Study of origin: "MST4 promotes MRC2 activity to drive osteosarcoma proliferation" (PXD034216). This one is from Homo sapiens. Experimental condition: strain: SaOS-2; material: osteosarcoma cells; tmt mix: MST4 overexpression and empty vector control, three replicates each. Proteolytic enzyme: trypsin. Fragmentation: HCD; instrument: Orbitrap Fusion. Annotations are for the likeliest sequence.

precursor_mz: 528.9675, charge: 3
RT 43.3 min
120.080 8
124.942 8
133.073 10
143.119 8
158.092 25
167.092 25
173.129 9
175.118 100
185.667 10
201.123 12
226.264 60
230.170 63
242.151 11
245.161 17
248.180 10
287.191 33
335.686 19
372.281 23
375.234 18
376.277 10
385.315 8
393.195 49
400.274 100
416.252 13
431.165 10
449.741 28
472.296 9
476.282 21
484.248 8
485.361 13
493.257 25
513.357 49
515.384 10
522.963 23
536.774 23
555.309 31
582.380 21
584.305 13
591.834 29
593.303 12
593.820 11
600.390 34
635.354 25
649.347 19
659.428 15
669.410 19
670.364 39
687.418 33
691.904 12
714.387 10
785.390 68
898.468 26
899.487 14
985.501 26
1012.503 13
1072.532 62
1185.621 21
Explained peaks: y1 at 175.118, y3 at 375.234, y4 at 476.282, y5 at 670.364, y5 2+ at 335.686, y6 at 785.390, y6 2+ at 393.195, y7 at 898.468, y7 2+ at 449.741, y8 at 985.501, y8 2+ at 493.257, y9 at 1072.532, y9 2+ at 536.774, y10 at 1185.621, y10 2+ at 593.303, b1 at 287.191, b2 at 400.274, b3 at 513.357, b4 at 600.390, b5 at 687.418, b8 2+ at 555.309, b10 2+ at 649.347, y1-NH3 at 158.092, y8-H2O 2+ at 484.248, y10-H2O 2+ at 584.305, b4-H2O at 582.380, b5-H2O at 669.410, a2 at 372.281, a3 at 485.361, a5 at 659.428, p-H2O 3+ at 522.963, int LS-CO at 173.129, int LS at 201.123, cleaved tag at 230.170
Match: [+229.1629]-GLLSSLDH[+57.0215]TSIR
Confidence: 90%
Modifications: a TMT 6/10/11-plex tag on the N-terminus and carbamidomethylation on H8
Calculated mass: 1583.8834 Da
Mass error: -1.7 ppm
Cleavages seen: 11 of 11
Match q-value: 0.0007
Protein's organism: Homo sapiens
Measured neutral mass: 1583.881 Da
Stretches of unproven order: none